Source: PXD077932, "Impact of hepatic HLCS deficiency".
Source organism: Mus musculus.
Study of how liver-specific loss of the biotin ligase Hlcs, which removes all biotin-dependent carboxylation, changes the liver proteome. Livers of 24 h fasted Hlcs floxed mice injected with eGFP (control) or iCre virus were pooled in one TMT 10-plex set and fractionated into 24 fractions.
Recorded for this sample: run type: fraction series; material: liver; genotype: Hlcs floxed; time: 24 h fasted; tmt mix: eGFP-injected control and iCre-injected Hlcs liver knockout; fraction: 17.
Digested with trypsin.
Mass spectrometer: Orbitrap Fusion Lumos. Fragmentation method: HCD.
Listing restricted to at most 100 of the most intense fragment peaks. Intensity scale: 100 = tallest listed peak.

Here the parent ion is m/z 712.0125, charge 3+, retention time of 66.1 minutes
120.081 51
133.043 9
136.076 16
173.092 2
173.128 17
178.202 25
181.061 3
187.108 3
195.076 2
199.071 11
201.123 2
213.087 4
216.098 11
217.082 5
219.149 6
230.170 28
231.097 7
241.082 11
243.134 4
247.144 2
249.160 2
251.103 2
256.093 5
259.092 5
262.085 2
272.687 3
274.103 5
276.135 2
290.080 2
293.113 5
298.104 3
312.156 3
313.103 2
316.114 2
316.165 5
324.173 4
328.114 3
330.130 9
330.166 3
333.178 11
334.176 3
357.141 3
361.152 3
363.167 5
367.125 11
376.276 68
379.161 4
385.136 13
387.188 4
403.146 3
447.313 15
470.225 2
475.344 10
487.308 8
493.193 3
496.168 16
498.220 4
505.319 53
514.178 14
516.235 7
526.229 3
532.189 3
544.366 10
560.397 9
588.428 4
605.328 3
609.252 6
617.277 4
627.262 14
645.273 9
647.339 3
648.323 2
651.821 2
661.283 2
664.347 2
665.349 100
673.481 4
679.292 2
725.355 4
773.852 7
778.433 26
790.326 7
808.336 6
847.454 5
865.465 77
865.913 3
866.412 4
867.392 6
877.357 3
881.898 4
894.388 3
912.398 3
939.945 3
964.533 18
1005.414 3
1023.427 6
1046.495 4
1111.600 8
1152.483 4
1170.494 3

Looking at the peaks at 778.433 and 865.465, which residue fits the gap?
Observed 87.032, residue mass 87.032, matched to serine (S).

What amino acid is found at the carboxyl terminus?
Lysine, written K.

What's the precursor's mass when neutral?
In daltons, 2133.016, from (m/z − 1.00728) × 3.

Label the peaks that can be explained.
376.276 y1, 505.319 y2, 665.349 y3, 333.178 y3(2+), 778.433 y4, 865.465 y5, 964.533 y6, 1111.600 y7, 259.092 b2, 316.114 b3, 403.146 b4, 532.189 b5, 645.273 b6, 808.336 b7, 1023.427 b9, 1170.494 b10, 487.308 y2-H2O, 647.339 y3-H2O, 648.323 y3-NH3, 324.173 y3-H2O(2+), 847.454 y5-H2O, 241.082 b2-H2O, 298.104 b3-H2O, 385.136 b4-H2O, 514.178 b5-H2O, 627.262 b6-H2O, 790.326 b7-H2O, 877.357 b8-H2O, 1005.414 b9-H2O, 1152.483 b10-H2O, 231.097 a2, 617.277 a6, 173.128 int SL-CO, 187.108 int VS, 199.071 int SE-H2O, 201.123 int SL, 216.098 int SQ, 217.082 int SE, 219.149 int FV-CO, 243.134 int EL, 247.144 int FV, 251.103 int YS, 256.093 int EGS-H2O, 262.085 int C[Carbamidomethyl]E-CO, 274.103 int EGS, 276.135 int QF, 290.080 int C[Carbamidomethyl]E, 312.156 int SEL-H2O, 316.165 int FVS-H2O, 330.166 int SEL, 334.176 int FVS, 361.152 int SLC[Carbamidomethyl], 363.167 int SQF, 379.161 int YSQ, 387.188 int GSEL, 526.229 int YSQF, 120.081 imm. F, 133.043 imm. C(cam), 136.076 imm. Y, 230.170 tag ion

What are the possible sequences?
EEGSELYSQFVSLC[Carbamidomethyl]EK[TMT6plex], very strong, 99%

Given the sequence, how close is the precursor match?
Error +0.8 ppm vs. calculated m/z 712.0119.

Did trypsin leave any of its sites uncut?
No missed sites.

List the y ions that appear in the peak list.
y1, y2, y3, y4, y5, y6 and y7.

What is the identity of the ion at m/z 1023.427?
m/z 1023.427 corresponds to b9, i.e. the first 9 residues (EEGSELYSQ), charge 1+.